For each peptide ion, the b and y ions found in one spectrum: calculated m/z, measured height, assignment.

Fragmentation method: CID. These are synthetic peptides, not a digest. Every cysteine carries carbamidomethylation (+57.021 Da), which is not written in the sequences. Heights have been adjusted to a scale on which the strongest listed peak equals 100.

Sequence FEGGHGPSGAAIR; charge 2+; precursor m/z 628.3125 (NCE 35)
277.118 3 b2
288.203 2 y2
334.140 1 b3
336.195 1 y7++
359.240 3 y3
385.167 1 b8++
391.161 1 b4
430.277 2 y4
433.236 31 y9++
449.196 1 b10++
461.746 5 y10++
484.715 1 b11++
487.299 6 y5
490.257 64 y11++
528.220 34 b5
541.257 1 b12++
554.778 8 y12++
574.331 3 y6
585.242 26 b6
671.383 54 y7
682.294 1 b7
728.405 100 y8
769.326 2 b8
826.348 1 b9
865.464 7 y9
897.385 4 b10
922.485 2 y10
968.422 4 b11
979.507 10 y11
1081.506 9 b12
1108.549 1 y12

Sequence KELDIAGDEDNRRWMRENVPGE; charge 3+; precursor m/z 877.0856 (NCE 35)
258.145 3 b2
300.174 1 b5++
302.135 21 y3
364.203 1 b7++
371.229 19 b3
466.219 4 y8++
486.238 37 b9++
486.256 37 b4
515.246 2 y5
543.751 6 b10++
559.258 2 y9++
599.340 22 b5
600.773 15 b11++
637.309 20 y10++
644.289 8 y6
670.377 14 b6
715.359 100 y11++
727.398 6 b7
756.874 20 b13++
800.390 14 y7
829.894 32 y13++
842.425 70 b8
894.416 48 y14++
915.434 6 b15++
931.430 5 y8
951.929 10 y15++
971.468 25 b9
980.440 23 y16++
993.484 19 b16++
1015.958 28 y17++
1058.005 14 b17++
1072.500 88 y18++
1086.495 41 b10
1117.510 22 y9
1130.014 40 y19++
1164.561 23 b19++
1186.556 31 y20++
1200.538 5 b11
1251.077 30 y21++
1273.611 6 y10
1356.639 2 b12
1429.712 1 y11
1543.755 1 y12

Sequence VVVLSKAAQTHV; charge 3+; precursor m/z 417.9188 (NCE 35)
118.086 1 y1
199.144 39 b2
242.629 1 y4++
255.145 1 y2
278.148 1 y5++
298.213 7 b3
313.666 1 y6++
313.715 1 b6++
349.234 1 b7++
356.193 1 y3
377.714 1 y7++
411.297 1 b4
484.251 1 y4
498.329 1 b5
499.306 1 b10++
527.306 100 y10++
555.289 1 y5
567.835 1 b11++
576.840 14 y11++
626.326 3 y6
626.424 3 b6
697.461 1 b7
754.421 1 y7
768.498 1 b8
841.453 1 y8
896.556 1 b9
954.537 1 y9
997.604 1 b10
1053.605 1 y10

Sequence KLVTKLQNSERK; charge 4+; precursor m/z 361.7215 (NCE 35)
121.597 1 b2++
147.113 2 y1
152.111 14 y2++
171.131 1 b3++
211.782 1 y5+++
221.655 1 b4++
228.499 1 b6+++
242.186 3 b2
260.148 3 y4++
292.163 21 y7+++
303.214 5 y2
317.169 3 y5++
334.861 3 y8+++
338.210 1 b9+++
341.255 2 b3
342.244 1 b6++
368.544 6 y9+++
381.199 9 y6++
381.224 9 b10+++
401.567 73 y10+++
406.274 1 b7++
432.257 5 y3
437.741 30 y7++
439.261 100 y11+++
442.302 7 b4
463.295 1 b8++
501.788 8 y8++
506.811 2 b9++
519.289 2 y4
552.312 66 y9++
570.397 2 b5
571.332 3 b10++
601.846 10 y10++
633.331 2 y5
649.383 1 b11++
658.388 1 y11++
683.481 1 b6
761.390 1 y6
874.474 1 y7

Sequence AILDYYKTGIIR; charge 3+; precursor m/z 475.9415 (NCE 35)
175.119 1 y1
185.128 80 b2
201.147 2 y3++
280.182 3 y5++
288.203 6 y2
298.213 15 b3
344.229 3 y6++
401.287 5 y3
413.239 8 b4
425.761 13 y7++
434.234 12 b7++
458.309 27 y4
484.758 3 b8++
507.293 35 y8++
513.269 3 b9++
559.356 16 y5
564.806 100 y9++
569.811 2 b10++
576.303 5 b5
621.348 21 y10++
626.353 1 b11++
677.890 17 y11++
687.451 1 y6
739.366 7 b6
850.515 1 y7
867.461 4 b7
968.509 1 b8
1013.578 1 y8
1025.530 1 b9
1138.614 1 b10

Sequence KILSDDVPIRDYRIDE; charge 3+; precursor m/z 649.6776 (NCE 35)
242.186 1 b2
263.087 1 y2
336.682 1 b6++
348.172 1 y5++
355.270 2 b3
376.171 1 y3
386.216 1 b7++
405.685 1 y6++
434.742 1 b8++
442.302 1 b4
483.736 1 y7++
491.284 1 b9++
540.278 1 y8++
557.329 5 b5
569.335 1 b10++
588.804 6 y9++
626.848 12 b11++
638.338 86 y10++
672.356 21 b6
695.336 23 y5
708.380 1 b12++
753.365 5 y12++
771.425 2 b7
786.431 1 b13++
796.881 28 y13++
810.363 1 y6
853.423 100 y14++
868.477 1 b8
900.486 5 b15++
909.965 79 y15++
966.464 1 y7
981.562 1 b9
1079.548 1 y8
1176.601 1 y9
1275.669 1 y10

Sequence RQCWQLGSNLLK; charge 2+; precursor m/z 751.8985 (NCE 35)
260.197 10 y2
285.167 4 b2
316.192 1 y6++
373.281 7 y3
436.713 2 b6++
436.764 2 y8++
445.198 7 b3
465.224 12 b7++
487.324 6 y4
565.762 6 b9++
574.356 8 y5
622.304 100 b10++
631.277 48 b4
631.377 48 y6
673.848 3 y11++
678.846 7 b11++
744.461 18 y7
759.336 30 b5
872.420 61 b6
872.520 61 y8
929.441 18 b7
1016.473 14 b8
1058.599 4 y9
1130.516 34 b9
1218.630 3 y10
1243.600 51 b10
1346.688 5 y11
1356.684 57 b11

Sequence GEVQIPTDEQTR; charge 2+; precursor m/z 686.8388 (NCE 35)
276.167 2 y2
286.140 4 b3
375.175 1 y6++
404.225 1 y3
414.198 4 b4
423.701 2 y7++
480.243 1 y8++
527.282 46 b5
533.268 1 y4
544.273 6 y9++
593.807 8 y10++
624.335 2 b6
648.295 2 y5
658.328 1 y11++
725.383 1 b7
749.342 1 y6
840.410 1 b8
846.395 100 y7
959.479 11 y8
969.452 1 b9
1087.538 2 y9
1097.511 1 b10
1198.559 1 b11

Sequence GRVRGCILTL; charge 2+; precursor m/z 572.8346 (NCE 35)
214.130 9 b2
233.150 41 y2
263.664 2 b5++
313.198 4 b3
343.679 19 b6++
346.234 9 y3
400.221 26 b7++
456.763 81 b8++
459.318 21 y4
466.273 22 y8++
469.299 21 b4
507.287 100 b9++
526.321 5 b5
544.324 13 y9++
619.348 1 y5
676.370 1 y6
686.352 2 b6
799.436 4 b7
832.471 6 y7
912.520 9 b8
931.539 25 y8
1013.567 1 b9

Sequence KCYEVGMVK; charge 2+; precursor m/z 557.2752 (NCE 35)
246.181 7 y2
267.159 1 y5++
289.133 5 b2
291.123 1 b4++
369.168 1 b6++
377.222 3 y3
413.212 1 y7++
434.243 13 y4
452.196 3 b3
484.222 8 b8++
493.228 15 y8++
533.312 20 y5
581.239 4 b4
662.354 11 y6
680.307 10 b5
737.329 6 b6
825.417 37 y7
868.369 26 b7
967.438 45 b8
985.448 100 y8

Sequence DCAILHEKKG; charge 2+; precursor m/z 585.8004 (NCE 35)
204.134 12 y2
276.065 7 b2
299.669 1 y5++
332.229 19 y3
347.102 24 b3
356.211 2 y6++
420.189 1 b7++
448.272 6 y8++
460.186 12 b4
461.272 11 y4
484.237 6 b8++
528.287 100 y9++
548.284 60 b9++
573.270 9 b5
598.331 18 y5
710.329 12 b6
711.415 36 y6
824.499 15 y7
839.372 31 b7
895.536 15 y8
967.467 26 b8
1055.567 1 y9
1095.562 1 b9

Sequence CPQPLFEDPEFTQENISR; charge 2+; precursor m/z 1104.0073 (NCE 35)
375.235 1 y3
386.149 12 b3
483.202 1 b4
489.278 6 y4
562.273 1 y9++
596.286 5 b5
610.799 1 y10++
618.321 4 y5
668.312 1 y11++
743.354 8 b6
746.379 6 y6
806.368 2 y13++
847.427 12 y7
862.910 2 y14++
872.397 10 b7
911.436 19 y15++
975.466 16 y16++
987.424 45 b8
994.495 11 y8
1023.992 3 y17++
1084.477 1 b9
1123.538 3 y9
1213.519 3 b10
1220.591 100 y10
1335.618 30 y11
1360.588 3 b11
1461.635 2 b12
1464.660 22 y12
1589.694 1 b13
1611.729 15 y13
1718.737 2 b14
1724.813 2 y14
1821.865 27 y15
1832.780 1 b15
1945.864 1 b16
1949.924 1 y16

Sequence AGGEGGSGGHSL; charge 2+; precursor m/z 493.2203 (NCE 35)
186.087 5 b3
219.134 3 y2
307.648 1 y7++
315.130 25 b4
336.159 1 y8++
356.193 3 y3
372.151 6 b5
384.157 1 b10++
400.680 4 y9++
413.214 9 y4
427.673 12 b11++
429.173 32 b6
429.191 32 y10++
457.702 22 y11++
470.236 36 y5
516.205 4 b7
557.268 19 y6
573.226 1 b8
614.289 36 y7
630.248 1 b9
671.311 100 y8
767.307 7 b10
800.353 7 y9
854.339 1 b11
857.375 7 y10
914.396 2 y11